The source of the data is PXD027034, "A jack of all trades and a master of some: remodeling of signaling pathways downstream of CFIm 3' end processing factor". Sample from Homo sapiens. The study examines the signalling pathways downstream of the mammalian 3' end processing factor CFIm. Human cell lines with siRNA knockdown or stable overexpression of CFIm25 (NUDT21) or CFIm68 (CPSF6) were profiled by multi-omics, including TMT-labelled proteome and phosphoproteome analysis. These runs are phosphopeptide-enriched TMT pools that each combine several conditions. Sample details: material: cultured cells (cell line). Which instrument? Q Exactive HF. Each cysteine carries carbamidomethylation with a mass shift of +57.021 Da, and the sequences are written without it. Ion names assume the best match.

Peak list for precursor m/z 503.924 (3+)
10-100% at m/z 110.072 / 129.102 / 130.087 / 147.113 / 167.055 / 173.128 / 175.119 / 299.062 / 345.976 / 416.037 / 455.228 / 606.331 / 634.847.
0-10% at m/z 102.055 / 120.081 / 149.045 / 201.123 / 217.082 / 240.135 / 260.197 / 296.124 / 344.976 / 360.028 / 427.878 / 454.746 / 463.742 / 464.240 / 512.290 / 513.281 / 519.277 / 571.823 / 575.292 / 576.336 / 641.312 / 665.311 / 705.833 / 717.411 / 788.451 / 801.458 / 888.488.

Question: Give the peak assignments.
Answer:
m/z 129.102: y1-H2O
m/z 173.128: a2
m/z 147.113: y1
m/z 130.087: y1-NH3
m/z 606.331: y11-H3PO4++
m/z 102.055: imm E
m/z 571.823: y10++
m/z 201.123: b2
m/z 717.411: y6
m/z 260.197: y2
m/z 788.451: y7

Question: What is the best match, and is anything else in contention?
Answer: VTS[+79.9663]PEKAEEAKLK (confident, 99%)